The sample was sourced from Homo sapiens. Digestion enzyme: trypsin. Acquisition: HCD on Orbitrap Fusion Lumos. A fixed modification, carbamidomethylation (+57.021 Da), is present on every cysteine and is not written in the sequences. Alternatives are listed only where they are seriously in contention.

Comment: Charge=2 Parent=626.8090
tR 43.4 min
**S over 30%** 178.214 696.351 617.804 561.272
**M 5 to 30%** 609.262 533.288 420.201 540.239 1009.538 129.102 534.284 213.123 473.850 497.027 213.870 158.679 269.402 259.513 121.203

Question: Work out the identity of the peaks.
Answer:
y3+ +NMR	420.201
y4+ +L	533.288
y5+ +Y	696.351
y7+ +AK[GG]	1009.538
b4-NH3+	540.239
p-H2O++	617.804

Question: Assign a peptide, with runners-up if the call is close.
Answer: QDAK[GG]YLNMR
Certainty: confident
Competing matches: -

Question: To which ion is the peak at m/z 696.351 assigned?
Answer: Ion y5+ is the peak at m/z 696.351: the last 5 residues (YLNMR), charge 1+.